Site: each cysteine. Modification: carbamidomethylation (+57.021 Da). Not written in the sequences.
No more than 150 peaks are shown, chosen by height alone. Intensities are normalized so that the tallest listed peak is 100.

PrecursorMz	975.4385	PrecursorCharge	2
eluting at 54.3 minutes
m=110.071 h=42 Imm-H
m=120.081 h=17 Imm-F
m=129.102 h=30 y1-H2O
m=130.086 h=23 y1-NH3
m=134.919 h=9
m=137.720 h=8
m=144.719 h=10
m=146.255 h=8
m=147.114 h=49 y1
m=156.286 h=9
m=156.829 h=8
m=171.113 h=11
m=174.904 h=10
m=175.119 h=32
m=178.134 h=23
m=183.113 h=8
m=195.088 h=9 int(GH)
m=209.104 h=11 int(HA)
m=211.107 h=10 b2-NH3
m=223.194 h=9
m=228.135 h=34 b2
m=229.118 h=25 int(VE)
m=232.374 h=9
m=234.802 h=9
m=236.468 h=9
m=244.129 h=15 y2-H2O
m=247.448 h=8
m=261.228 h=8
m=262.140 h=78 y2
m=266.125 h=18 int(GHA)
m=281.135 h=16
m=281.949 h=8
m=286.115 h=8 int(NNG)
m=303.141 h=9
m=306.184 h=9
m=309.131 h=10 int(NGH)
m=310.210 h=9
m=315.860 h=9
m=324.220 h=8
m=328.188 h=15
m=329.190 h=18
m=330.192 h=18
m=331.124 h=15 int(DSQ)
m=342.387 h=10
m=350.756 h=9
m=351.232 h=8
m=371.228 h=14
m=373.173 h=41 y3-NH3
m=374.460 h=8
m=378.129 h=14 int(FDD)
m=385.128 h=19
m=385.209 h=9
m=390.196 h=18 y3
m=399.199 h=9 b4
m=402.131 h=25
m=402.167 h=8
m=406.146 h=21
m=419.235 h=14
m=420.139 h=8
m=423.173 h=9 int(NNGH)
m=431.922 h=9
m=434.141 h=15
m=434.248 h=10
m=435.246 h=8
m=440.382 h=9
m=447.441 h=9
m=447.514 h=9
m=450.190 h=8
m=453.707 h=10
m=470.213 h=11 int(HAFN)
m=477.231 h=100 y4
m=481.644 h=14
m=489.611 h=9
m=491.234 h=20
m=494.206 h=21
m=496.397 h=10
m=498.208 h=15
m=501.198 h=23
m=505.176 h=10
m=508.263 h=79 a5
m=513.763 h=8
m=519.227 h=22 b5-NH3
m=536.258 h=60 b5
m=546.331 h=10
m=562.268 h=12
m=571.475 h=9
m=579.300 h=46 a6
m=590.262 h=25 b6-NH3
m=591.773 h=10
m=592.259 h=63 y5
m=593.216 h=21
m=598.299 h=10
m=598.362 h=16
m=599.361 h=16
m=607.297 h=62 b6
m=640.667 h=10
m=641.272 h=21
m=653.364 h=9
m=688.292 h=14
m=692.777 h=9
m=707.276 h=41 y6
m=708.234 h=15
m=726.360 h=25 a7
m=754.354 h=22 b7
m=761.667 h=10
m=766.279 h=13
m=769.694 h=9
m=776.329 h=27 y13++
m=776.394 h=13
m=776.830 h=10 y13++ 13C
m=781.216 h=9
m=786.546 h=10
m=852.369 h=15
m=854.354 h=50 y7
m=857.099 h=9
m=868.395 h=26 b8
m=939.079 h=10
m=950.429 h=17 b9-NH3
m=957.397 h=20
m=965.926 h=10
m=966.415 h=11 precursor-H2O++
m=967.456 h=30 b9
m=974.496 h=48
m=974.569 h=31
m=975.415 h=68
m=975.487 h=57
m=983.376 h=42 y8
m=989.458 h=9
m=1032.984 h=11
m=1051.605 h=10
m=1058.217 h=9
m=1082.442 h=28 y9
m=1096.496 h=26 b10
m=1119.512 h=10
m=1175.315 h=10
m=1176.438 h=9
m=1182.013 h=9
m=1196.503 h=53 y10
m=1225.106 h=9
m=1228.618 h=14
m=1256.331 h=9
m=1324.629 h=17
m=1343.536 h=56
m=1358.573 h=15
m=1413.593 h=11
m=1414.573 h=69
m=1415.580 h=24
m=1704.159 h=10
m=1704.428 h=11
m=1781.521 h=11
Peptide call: LNNGHAFNVEFDDSQDK (0.99)
Modified residues: none
Chemical formula: C83H120N24O31
Calculated mass: 1948.8551 Da
Precursor error: +3.7 ppm
Matched intensity: 47%
Source protein: Carbonic anhydrase 2 (CA2, P00918)

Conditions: Material from Homo sapiens was analysed. Sample conditions: clinical group: histologically normal; time: adult; material: retina; extract: SDS-PAGE gel protein fractionation; method: gel fractionation, LTQ Orbitrap Elite; fraction: 18. These are HCD spectra.